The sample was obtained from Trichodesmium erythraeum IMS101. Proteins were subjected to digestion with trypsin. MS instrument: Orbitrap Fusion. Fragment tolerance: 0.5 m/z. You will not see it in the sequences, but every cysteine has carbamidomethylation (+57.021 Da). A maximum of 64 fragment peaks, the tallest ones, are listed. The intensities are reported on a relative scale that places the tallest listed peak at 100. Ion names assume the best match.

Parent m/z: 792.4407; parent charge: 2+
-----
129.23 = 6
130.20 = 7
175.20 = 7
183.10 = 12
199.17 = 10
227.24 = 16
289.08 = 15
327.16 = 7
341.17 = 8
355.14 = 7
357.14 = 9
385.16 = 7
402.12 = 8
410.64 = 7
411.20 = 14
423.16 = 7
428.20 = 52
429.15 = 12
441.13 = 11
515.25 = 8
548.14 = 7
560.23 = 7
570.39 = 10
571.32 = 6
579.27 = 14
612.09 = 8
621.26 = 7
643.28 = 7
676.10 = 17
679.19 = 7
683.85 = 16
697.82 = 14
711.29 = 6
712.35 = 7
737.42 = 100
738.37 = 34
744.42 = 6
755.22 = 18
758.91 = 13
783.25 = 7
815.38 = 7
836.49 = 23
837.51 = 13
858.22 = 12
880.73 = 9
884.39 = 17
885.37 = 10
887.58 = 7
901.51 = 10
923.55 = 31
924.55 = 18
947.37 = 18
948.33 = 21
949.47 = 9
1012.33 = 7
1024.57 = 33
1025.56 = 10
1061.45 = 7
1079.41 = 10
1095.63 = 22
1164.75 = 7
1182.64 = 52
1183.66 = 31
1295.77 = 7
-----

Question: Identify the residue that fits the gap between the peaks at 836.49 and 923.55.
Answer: The interval measures 87.06 and matches serine (S), residue mass 87.03.

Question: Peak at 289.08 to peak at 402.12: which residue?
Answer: The gap amounts to 113.04; the matching residue is leucine or isoleucine (L/I) at residue mass 113.08.

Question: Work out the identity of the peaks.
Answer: 428.20: y(4); 737.42: y(7) +PLV; 836.49: y(8) +V; 923.55: y(9) +S; 1024.57: y(10) +T; 1095.63: y(11) +A; 1182.64: y(12) +S; 1295.77: y(13) +I; 289.08: b(3) +SSN; 402.12: b(4) +I; 560.23: b(6) +SA; 411.20: y(4)-NH3; 1164.75: y(12)-H2O; 385.16: b(4)-NH3; 643.28: b(7)-H2O; 429.15: y(4) 13C; 738.37: y(7) 13C; 837.51: y(8) 13C; 924.55: y(9) 13C; 1025.56: y(10) 13C; 1183.66: y(12) 13C

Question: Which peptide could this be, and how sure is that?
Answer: {"SSNISATSVPLVPVGR": "99%"}

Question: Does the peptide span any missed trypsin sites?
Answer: Count: 0.

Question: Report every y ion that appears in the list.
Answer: y4, y7, y8, y9, y10, y11, y12 and y13.